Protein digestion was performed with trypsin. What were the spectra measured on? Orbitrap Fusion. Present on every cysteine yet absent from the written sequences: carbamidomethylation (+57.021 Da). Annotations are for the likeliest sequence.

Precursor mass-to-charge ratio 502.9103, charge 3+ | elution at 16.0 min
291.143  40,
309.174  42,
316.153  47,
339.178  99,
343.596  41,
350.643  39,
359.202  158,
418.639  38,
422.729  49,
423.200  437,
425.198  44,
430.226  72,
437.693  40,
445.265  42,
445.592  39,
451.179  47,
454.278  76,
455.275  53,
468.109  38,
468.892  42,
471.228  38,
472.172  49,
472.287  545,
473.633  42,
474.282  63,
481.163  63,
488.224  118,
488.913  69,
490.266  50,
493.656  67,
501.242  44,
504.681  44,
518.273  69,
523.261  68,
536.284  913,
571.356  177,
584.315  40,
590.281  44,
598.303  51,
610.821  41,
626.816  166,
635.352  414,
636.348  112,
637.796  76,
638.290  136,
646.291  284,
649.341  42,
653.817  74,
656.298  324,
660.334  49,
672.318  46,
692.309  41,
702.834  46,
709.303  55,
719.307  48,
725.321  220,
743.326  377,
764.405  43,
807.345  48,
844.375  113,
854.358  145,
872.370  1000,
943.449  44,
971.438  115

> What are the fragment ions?
423.20 is y3, 536.28 is y4, 635.35 is y5, 653.82 is y11++, 656.30 is b6, 743.33 is b7, 872.37 is b8, 971.44 is b9, 359.20 is y3-CH4SO, 472.29 is y4-CH4SO, 518.27 is y4-H2O, 571.36 is y5-CH4SO, 309.17 is y5-H2O++, 339.18 is b3-H2O, 523.26 is b5-H2O, 638.29 is b6-H2O, 725.32 is b7-H2O, 854.36 is b8-H2O, 844.38 is a8, 943.45 is a9

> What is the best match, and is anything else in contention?
EARPSDSEVLTM(ox)R, probability 99%

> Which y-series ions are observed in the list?
y3, y4, y5 and y11.

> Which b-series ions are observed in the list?
b6, b7, b8 and b9.

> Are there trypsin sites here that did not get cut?
None present.